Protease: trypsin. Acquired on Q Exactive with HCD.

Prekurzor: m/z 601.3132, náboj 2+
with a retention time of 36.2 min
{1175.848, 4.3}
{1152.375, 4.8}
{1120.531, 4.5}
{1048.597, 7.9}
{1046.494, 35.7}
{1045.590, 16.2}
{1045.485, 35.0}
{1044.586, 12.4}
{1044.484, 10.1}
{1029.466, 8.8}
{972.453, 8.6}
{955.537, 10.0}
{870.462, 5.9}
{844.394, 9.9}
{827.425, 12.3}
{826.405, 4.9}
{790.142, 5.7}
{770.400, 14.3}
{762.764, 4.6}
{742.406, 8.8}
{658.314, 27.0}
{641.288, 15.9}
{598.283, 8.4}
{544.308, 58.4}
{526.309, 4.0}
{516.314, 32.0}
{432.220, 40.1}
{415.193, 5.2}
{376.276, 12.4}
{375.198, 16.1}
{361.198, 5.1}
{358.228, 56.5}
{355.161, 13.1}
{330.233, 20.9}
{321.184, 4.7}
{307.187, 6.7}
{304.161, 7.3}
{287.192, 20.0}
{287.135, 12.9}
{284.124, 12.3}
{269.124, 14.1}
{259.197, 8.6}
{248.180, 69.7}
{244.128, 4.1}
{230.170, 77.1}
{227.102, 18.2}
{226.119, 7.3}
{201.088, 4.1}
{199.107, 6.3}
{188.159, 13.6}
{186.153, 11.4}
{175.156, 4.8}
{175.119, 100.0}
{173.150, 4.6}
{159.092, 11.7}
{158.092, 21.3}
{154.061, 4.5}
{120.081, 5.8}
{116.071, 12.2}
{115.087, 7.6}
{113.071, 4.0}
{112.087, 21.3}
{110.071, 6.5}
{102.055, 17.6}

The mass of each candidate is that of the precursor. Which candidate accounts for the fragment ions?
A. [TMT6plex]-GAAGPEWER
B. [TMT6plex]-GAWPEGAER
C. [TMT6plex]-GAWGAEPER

B

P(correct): 99%
Marked peaks:
102.06	imm(E)
112.09	imm(R-NH3)
158.09	y1-NH3
159.09	imm(W)
175.12	y1
199.11	internal PE-CO
201.09	internal AE
227.10	internal PE
230.17	intact tag
259.20	a1
284.12	internal PEG
287.14	y2-NH3
287.19	b1
304.16	y2
330.23	a2
355.16	internal PEGA
358.23	b2
375.20	y3
415.19	y4-NH3
432.22	y4
516.31	a3
544.31	b3
641.29	y6-NH3
658.31	y6
742.41	a5
770.40	b5
827.43	b6
844.39	y7